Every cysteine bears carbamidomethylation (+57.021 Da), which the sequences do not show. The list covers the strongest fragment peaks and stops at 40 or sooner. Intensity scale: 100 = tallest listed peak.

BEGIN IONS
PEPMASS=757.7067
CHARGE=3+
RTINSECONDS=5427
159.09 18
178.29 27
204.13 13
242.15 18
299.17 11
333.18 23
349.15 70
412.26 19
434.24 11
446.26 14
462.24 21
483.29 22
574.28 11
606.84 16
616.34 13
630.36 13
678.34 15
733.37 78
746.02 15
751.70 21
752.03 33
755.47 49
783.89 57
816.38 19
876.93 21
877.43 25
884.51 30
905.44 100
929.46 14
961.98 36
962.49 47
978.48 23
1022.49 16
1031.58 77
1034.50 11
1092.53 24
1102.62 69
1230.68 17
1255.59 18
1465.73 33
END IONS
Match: YGQLGWTPLYYLNQHFDR (confident, 99%)
Mass error: +3.2 ppm
Bonds covered: 10 of 17
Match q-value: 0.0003
Taxon: Escherichia coli
Observed mass: 2270.098 Da
Ion assignments: y4 at 574.28, y6 at 816.38, y7 at 929.46, y8 at 1092.53, y9 at 1255.59, y11 at 1465.73, y11++ at 733.37, y12++ at 783.89, y13++ at 876.93, y14++ at 905.44, y15++ at 961.98, b3 at 349.15, b4 at 462.24, a4 at 434.24, parent-H2O+++ at 751.70, parent-NH3+++ at 752.03, internal QL at 242.15, internal GQL at 299.17, W immonium at 159.09, y13++ iso1 at 877.43, y15++ iso1 at 962.49

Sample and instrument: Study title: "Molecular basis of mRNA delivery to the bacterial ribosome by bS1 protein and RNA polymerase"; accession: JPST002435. Taxon: Escherichia coli. Experimental condition: fraction: peptide SEC fraction 10. The protease here was trypsin. Fragmentation by HCD; spectra measured on Orbitrap Fusion Lumos.